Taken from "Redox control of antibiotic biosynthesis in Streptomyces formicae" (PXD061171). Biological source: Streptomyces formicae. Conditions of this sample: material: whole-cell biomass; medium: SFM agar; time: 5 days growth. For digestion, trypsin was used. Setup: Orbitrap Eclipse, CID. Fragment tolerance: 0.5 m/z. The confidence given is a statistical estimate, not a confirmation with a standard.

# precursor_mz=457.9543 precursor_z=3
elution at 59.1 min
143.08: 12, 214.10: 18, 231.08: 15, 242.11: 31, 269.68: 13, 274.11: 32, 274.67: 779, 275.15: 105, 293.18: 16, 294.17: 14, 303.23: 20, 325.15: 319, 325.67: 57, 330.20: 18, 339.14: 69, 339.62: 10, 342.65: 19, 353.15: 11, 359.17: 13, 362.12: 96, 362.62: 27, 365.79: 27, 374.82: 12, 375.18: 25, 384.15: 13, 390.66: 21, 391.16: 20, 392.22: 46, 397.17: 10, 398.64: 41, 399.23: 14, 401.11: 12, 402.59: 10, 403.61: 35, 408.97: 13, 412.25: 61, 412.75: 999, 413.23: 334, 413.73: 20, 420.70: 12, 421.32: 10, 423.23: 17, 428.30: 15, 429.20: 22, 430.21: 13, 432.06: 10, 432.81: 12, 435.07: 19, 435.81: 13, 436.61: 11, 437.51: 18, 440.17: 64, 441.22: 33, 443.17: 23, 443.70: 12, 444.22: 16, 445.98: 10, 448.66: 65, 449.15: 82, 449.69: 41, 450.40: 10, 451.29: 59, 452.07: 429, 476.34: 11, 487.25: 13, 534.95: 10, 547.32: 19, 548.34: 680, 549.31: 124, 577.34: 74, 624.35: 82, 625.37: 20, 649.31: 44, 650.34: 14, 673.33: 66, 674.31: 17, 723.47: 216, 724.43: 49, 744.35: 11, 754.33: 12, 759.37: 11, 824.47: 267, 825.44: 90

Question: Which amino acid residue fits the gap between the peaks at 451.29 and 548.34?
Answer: The gap is 97.05, which matches proline (P), residue mass 97.05.

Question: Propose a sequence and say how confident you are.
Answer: (tmtpro)-GYVVTPK(tmtpro)
Posterior probability: 0.95

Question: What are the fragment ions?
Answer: 274.67 y2++; 325.15 y3++; 362.12 b1+ or b4++; 365.79 y4-H2O++; 412.75 b5++; 451.29 y1+; 452.07 parent-H2O+++; 548.34 y2+; 549.31 y2+ 13C; 624.35 b3+; 625.37 b3+ 13C; 649.31 y3+; 650.34 y3+ 13C; 723.47 b4+; 724.43 b4+ 13C; 824.47 b5+; 825.44 b5+ 13C

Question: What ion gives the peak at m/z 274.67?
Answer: The m/z 274.67 peak is y2++, meaning the last 2 residues (PK), charge 2+.

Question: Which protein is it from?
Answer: N-acetylmuramoyl-L-alanine amidase (KY5_7686c, A0A291QMJ0), residues 562 to 568.

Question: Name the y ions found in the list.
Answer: y1, y2 and y3.

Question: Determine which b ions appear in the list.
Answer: b3, b4 and b5.